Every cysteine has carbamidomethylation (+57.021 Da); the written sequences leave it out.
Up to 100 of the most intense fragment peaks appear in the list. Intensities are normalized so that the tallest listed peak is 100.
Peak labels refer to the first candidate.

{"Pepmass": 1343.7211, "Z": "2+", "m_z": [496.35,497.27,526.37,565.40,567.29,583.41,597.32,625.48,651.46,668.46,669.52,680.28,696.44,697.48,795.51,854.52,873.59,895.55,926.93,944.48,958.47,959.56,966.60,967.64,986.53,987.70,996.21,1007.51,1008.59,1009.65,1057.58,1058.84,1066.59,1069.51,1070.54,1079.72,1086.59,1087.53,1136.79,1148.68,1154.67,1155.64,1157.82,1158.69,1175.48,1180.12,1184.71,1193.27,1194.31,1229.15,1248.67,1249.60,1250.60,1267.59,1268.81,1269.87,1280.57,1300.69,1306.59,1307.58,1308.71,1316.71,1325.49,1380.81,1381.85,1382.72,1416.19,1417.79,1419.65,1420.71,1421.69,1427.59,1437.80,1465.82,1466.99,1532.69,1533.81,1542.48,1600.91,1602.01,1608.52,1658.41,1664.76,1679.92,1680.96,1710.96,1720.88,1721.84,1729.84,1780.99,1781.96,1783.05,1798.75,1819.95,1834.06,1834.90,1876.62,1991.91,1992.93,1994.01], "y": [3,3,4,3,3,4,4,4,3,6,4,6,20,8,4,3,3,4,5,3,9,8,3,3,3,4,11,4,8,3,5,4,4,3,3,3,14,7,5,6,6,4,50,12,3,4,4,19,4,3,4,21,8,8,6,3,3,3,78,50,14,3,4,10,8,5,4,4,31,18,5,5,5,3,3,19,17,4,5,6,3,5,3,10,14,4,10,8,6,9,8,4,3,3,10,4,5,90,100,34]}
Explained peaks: 496.35 -> y4; 567.29 -> y5 +A; 680.28 -> y6 +L; 795.51 -> y7 +D; 958.47 -> y8 +Y; 1086.59 -> y9 +Q; 1249.60 -> y10 +Y; 1306.59 -> y11 +G; 1419.65 -> y12 +L; 1532.69 -> y13 +I; 1679.92 -> y14 +F; 1780.99 -> y15 +T; 996.21 -> y17^2+ +PL; 1157.82 -> y20^2+ +PLL; 1193.27 -> y21^2+ +A; 583.41 -> b6; 696.44 -> b7 +L; 1007.51 -> b10 +PLT; 1154.67 -> b11 +F; 1380.81 -> b13 +IL; 1437.80 -> b14 +G; 1600.91 -> b15 +Y; 1069.51 -> y9-NH3; 565.40 -> b6-H2O; 1136.79 -> b11-H2O; 1710.96 -> b16-H2O; 668.46 -> a7; 697.48 -> b7 isotope; 1087.53 -> y9 isotope; 1155.64 -> b11 isotope; 1250.60 -> y10 isotope; 1307.58 -> y11 isotope; 1381.85 -> b13 isotope; 1420.71 -> y12 isotope; 1533.81 -> y13 isotope; 1602.01 -> b15 isotope; 1781.96 -> y15 isotope
Best match: AMVAPLLPLTFILGYQYDLAYGEK
Confidence in the match: highly likely, 90%
Other contenders: none
Modified residues: none | Formula: C129H196N26O34S | Calculated mass: 2685.4128 Da | Precursor error: +5.5 ppm | Share of listed intensity explained: 49% | Order taken from the database: A1-V3, P5-L6, P8-L9, Y21-K24

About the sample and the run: Species sampled: Magallana gigas. The sample: material: gill mitochondria; extract: phosphoprotein-enriched mitochondrial proteins. Proteolysis: trypsin. MS2 resolution: low (0.5 m/z tolerance).